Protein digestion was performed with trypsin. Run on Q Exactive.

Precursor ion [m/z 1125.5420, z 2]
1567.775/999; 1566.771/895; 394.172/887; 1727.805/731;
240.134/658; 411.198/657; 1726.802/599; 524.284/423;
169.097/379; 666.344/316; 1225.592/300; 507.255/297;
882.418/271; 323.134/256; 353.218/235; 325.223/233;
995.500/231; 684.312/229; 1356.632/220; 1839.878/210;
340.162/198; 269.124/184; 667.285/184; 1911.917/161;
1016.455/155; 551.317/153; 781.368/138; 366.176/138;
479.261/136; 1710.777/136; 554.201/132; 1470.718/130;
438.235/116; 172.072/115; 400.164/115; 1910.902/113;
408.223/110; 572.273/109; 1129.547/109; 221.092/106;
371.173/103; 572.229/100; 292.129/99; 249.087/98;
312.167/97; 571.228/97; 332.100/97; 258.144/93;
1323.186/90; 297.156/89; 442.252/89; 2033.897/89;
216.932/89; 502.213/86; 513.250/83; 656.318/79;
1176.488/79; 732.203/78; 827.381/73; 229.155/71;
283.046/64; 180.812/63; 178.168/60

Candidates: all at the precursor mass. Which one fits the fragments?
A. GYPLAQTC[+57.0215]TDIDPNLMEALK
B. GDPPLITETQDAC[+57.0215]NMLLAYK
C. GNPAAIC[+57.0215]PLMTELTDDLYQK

Candidate C. b and y ions with a match: 1 for A, 0 for B and 17 for C.

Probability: 98%
Assigned peaks:
mz,ion
169.097,internal PA
172.072,b2
240.134,internal PAA
258.144,y2-NH3
269.124,b3
292.129,internal YQ
312.167,a4
323.134,b4-NH3
340.162,b4
353.218,internal PAAI
371.173,internal IC[+57.0215]P
394.172,b5-NH3
411.198,b5
438.235,y3
502.213,internal C[+57.0215]PLM
507.255,b6-NH3
513.250,internal PAAIC[+57.0215]
524.284,b6
551.317,y4
572.273,internal PLMTE
656.318,a7
666.344,y5
667.285,b7-NH3
684.312,b7
781.368,b8
882.418,y7
995.500,y8
1225.592,y10
1356.632,y11
1566.771,y13
1567.775,y13 isotope
1726.802,y14
1727.805,y14 isotope
1839.878,y15